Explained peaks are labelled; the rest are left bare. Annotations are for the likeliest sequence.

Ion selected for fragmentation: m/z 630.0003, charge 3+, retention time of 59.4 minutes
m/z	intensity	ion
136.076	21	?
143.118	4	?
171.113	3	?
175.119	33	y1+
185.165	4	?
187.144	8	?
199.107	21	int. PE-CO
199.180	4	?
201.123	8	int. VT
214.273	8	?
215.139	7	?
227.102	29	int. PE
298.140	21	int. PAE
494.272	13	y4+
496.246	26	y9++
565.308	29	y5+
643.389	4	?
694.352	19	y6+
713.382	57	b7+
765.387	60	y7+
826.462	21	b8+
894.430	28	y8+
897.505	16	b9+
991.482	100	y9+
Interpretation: KVTSPAELAPEAEAFTAR [near certain]
Mods: none; Calculated mass: 1886.9738 Da; Precursor mass error: +2.8 ppm; Backbone bonds with an ion: 9 of 17

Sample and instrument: Sample details: organism: Homo sapiens (ancient); material: dental calculus; extract: demineralized, SP3 protein extraction. The peptides result from digestion with trypsin. Which instrument? Q Exactive.